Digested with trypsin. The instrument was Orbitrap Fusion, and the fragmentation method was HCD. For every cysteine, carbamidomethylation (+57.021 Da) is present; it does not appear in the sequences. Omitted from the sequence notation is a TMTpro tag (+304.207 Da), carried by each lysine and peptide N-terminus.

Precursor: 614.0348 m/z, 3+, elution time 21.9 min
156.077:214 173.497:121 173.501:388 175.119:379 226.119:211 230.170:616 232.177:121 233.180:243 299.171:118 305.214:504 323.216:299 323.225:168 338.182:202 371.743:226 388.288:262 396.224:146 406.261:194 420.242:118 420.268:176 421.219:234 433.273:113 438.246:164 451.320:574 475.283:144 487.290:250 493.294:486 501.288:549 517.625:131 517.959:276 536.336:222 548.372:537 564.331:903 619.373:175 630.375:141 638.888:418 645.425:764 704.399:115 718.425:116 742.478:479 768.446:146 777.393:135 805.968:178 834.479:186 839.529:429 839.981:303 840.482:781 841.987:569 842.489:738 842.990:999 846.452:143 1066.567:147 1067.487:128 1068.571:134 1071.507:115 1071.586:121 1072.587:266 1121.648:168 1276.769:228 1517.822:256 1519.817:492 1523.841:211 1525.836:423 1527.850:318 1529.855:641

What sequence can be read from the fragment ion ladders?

Taking the precursor at m/z 614.0348 with its charge of 3+, we get a neutral mass of 1839.083 Da.

y-ion series, C-terminus onward, starting at 19.018 (water plus a proton):
y1 451.320: +432.302 = K(+304.21)
y2 548.372: +97.052 = P
y3 645.425: +97.053 = P
y4 742.478: +97.053 = P
y5 839.529: +97.051 = P
y? 1276.769: +437.240 = a stretch that the mass alone does not identify
Remainder from the last y ion to MH+: 563.32 = possibly C(+57.02) + V, or M + Q, after taking off the terminal +304.21 (order not shown)

b series from the N-terminal end, starting value H+ (1.007):
b1 406.261: +405.254 = T with the terminal +304.21
b2 493.294: +87.033 = S
b3 564.331: +71.037 = A

The steps fix TSA{437.240}PPPPK, where a mass stands for residues that they leave open.

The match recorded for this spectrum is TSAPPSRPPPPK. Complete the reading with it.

PPSR weighs 437.239, for the gap of 437.240.
The whole peptide comes to 1839.086 Da, against 1839.083 measured.

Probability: 99%
Fragment assignments: whole tag (305.214) | y3^2 (323.216) | y4^2 (371.743) | b1 (406.261) | y5^2 (420.268) | int(PPSR) (438.246) | y1 (451.320) | b2-H2O (475.283) | b2 (493.294) | b7^2 (501.288) | a3 (536.336) | y2 (548.372) | b3 (564.331) | y9-NH3^2 (630.375) | y9^2 (638.888) | y3 (645.425) | y4 (742.478) | y5 (839.529) | y9 (1276.769)